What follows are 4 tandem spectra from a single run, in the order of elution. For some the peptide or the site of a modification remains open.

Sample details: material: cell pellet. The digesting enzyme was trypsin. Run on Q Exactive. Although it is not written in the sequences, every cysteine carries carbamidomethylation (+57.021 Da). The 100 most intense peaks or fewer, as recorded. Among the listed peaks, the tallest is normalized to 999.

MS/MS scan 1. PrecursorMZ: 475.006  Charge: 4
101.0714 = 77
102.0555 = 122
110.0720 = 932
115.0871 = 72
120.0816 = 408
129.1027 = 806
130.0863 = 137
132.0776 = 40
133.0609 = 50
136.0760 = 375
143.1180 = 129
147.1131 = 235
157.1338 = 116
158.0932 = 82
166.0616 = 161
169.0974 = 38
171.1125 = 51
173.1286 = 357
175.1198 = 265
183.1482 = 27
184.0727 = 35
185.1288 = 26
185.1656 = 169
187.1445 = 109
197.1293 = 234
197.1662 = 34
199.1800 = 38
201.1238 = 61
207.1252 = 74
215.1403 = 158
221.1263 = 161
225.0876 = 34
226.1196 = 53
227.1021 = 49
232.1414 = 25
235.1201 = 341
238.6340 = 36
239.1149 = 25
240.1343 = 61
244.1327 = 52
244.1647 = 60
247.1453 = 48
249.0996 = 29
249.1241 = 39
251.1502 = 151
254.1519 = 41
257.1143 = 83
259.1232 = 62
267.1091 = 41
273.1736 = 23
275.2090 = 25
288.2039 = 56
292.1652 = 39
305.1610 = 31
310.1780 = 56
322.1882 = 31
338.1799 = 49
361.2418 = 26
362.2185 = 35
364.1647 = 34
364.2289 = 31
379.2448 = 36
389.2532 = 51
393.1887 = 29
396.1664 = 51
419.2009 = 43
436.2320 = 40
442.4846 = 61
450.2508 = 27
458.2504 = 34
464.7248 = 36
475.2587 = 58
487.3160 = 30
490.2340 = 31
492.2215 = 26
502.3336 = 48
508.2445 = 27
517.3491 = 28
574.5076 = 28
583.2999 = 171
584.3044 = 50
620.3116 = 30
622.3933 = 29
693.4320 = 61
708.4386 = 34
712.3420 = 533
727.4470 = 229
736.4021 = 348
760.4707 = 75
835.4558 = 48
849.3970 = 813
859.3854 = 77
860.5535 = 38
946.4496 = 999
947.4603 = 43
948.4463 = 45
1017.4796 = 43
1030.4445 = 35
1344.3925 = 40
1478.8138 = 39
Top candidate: no confident match

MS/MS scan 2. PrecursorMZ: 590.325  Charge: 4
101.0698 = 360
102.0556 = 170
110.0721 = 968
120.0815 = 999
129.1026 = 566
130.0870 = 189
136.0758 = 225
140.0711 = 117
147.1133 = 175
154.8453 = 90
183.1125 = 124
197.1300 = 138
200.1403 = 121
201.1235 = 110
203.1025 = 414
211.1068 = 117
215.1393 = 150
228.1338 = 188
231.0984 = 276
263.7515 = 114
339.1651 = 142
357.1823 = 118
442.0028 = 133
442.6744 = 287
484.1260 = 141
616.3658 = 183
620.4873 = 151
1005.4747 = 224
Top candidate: TELEKEFGAHIFNLIEVQLK
Confidence in the match: 0.60
Peak assignments: 101.0698 [imm(Q)] | 102.0556 [imm(E)] | 110.0721 [imm(H)] | 120.0815 [imm(F)] | 129.1026 [y_1-H2O] | 130.0870 [y_1-NH3] | 147.1133 [y_1] | 200.1403 [internal NL-CO] | 203.1025 [a_2] | 228.1338 [internal NL] | 231.0984 [b_2] | 616.3658 [y_5] | 1005.4747 [b_9]

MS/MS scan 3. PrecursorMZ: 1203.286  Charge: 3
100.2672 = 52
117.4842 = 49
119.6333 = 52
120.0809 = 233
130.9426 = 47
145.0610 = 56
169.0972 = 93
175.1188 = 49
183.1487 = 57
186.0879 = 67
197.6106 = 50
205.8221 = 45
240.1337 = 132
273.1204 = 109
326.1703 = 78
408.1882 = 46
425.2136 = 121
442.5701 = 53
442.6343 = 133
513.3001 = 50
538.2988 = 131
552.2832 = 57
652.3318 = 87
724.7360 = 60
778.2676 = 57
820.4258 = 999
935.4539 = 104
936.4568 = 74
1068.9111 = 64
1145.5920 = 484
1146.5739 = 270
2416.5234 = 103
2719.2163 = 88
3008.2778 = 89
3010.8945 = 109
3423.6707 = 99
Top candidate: no peptide assigned

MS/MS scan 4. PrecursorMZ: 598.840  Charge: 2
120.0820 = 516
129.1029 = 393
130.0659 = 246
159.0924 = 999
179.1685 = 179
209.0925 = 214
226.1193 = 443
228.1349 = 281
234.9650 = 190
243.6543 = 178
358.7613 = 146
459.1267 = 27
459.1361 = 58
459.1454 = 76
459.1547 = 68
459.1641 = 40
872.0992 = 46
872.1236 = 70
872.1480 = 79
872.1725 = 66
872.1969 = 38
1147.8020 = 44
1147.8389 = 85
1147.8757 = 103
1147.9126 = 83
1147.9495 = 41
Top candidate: no reliable match